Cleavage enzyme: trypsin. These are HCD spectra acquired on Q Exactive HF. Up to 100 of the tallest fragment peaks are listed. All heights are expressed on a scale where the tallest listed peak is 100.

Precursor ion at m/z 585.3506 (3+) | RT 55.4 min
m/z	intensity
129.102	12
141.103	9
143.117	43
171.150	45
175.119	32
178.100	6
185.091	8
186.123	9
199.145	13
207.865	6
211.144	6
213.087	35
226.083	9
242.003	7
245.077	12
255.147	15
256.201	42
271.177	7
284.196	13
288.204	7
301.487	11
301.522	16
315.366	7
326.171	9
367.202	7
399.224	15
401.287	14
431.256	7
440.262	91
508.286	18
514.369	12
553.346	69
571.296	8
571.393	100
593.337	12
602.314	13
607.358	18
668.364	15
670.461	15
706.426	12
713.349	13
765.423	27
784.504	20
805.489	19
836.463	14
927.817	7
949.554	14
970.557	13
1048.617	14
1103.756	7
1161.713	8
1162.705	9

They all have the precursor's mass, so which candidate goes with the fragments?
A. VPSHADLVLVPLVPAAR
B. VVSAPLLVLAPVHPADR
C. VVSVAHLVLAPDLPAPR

Candidate C: VVSVAHLVLAPDLPAPR.

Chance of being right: 99%
Fragment matches:
  175.119 y1 +R
  440.262 y4 +PAP
  553.346 y5 +L
  765.423 y7 +PD
  836.463 y8 +A
  949.554 y9 +L
  1048.617 y10 +V
  199.145 b2 +VV
  593.337 b6
  706.426 b7 +L
  805.489 b8 +V
  255.147 y2-NH3
  171.150 a2
  185.091 internal PD-CO
  211.144 internal LP
  213.087 internal PD
  284.196 internal VLA
  326.171 internal PDL